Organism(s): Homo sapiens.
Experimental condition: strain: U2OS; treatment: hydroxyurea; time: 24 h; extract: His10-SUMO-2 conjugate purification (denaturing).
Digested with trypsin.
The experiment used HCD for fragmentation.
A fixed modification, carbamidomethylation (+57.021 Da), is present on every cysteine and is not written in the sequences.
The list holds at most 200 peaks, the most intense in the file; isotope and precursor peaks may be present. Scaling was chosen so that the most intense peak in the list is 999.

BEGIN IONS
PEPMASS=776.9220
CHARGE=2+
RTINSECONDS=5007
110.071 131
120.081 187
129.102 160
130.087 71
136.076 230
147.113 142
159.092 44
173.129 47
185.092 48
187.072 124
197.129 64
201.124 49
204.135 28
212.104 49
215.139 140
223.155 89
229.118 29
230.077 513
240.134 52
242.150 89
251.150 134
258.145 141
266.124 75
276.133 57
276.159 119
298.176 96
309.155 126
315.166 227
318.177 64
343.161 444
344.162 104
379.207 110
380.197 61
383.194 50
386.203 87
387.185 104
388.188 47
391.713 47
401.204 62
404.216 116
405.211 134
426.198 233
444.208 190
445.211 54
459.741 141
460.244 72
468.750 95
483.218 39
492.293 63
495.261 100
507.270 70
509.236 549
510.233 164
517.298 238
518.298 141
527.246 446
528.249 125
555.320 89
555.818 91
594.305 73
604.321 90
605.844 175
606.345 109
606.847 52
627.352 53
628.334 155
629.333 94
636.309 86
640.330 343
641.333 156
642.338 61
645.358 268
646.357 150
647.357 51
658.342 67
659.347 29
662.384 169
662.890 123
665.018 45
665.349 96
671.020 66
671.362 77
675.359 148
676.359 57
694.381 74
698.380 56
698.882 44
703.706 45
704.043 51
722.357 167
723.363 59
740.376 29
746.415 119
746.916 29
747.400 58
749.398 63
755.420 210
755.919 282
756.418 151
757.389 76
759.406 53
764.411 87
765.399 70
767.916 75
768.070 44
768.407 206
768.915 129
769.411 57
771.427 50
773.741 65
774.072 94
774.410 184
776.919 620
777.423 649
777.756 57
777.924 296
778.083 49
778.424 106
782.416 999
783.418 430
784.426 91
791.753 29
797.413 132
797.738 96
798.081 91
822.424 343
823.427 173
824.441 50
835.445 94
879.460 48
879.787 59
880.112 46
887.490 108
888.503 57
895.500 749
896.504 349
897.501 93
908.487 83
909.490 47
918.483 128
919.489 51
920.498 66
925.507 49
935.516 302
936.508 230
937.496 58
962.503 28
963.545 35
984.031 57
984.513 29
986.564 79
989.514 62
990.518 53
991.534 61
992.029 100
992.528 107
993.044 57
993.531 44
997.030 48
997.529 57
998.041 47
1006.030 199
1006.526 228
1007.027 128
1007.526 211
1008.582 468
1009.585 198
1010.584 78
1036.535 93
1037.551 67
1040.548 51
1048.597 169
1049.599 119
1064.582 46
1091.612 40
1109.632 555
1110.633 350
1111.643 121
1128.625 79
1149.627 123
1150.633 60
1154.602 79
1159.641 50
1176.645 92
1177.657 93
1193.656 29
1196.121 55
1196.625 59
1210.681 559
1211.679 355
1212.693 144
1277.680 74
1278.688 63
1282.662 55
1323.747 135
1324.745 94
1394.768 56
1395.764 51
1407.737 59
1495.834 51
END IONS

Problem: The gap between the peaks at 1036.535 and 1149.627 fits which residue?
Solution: Peak-to-peak difference 113.092; matches leucine or isoleucine (L/I), residue mass 113.084.

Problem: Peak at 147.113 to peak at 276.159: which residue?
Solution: The peaks are 129.046 apart, matching glutamate (E) with residue mass 129.043.

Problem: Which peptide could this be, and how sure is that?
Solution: [+43.0058]-GELTTLIHQLQEK (99%)

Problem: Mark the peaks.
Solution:
110.07 immonium H
129.10 y1-H2O
130.09 y1-NH3
147.11 y1
197.13 internal LT-H2O
215.14 internal LT
223.16 internal IH-CO
230.08 b2
242.15 internal QL
251.15 internal IH
258.15 y2-H2O
266.12 internal HQ
276.16 y2
315.17 a3
343.16 b3
344.16 b3+i
379.21 internal IHQ
383.19 y6-NH3²⁺
386.20 y3-H2O
387.19 y3-NH3
388.19 y3-NH3+i
391.71 y6²⁺
404.22 y3
426.20 b4-H2O
444.21 b4
445.21 b4+i
492.29 internal LIHQ
507.27 internal HQLQ
517.30 y4
518.30 y4+i
527.25 b5-H2O
528.25 b5-H2O+i
555.32 y9²⁺
555.82 y9²⁺+i
605.84 y10²⁺
606.35 y10²⁺+i
606.85 y10²⁺+2i
627.35 y5-H2O
628.33 y5-NH3
629.33 y5-NH3+i
640.33 b6-H2O
641.33 b6-H2O+i
642.34 b6-H2O+2i
645.36 y5
646.36 y5+i
647.36 y5+2i
658.34 b6
659.35 b6+i
662.38 y11²⁺
662.89 y11²⁺+i
764.41 y6-H2O
767.92 parent-H2O²⁺
768.41 parent-NH3²⁺
768.92 parent-NH3²⁺+i
769.41 parent-NH3²⁺+2i
771.43 b7
776.92 parent²⁺
777.42 parent²⁺+i
777.92 parent²⁺+2i
778.42 parent²⁺+3i
782.42 y6
783.42 y6+i
784.43 y6+2i
895.50 y7
896.50 y7+i
897.50 y7+2i
908.49 b8
909.49 b8+i
1008.58 y8
1009.59 y8+i
1010.58 y8+2i
1036.54 b9
1091.61 y9-H2O
1109.63 y9
1110.63 y9+i
1111.64 y9+2i
1149.63 b10
1150.63 b10+i
1193.66 y10-NH3
1210.68 y10
1211.68 y10+i
1212.69 y10+2i
1277.68 b11
1278.69 b11+i

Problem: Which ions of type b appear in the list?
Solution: b2, b3, b4, b6, b7, b8, b9, b10 and b11.

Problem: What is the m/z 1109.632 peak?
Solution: The ion observed at m/z 1109.632 is y9. It represents the last 9 residues (TLIHQLQEK), charge 1+.

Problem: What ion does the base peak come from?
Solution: Peak at m/z 782.416, assigned y6: the last 6 residues (HQLQEK), charge 1+.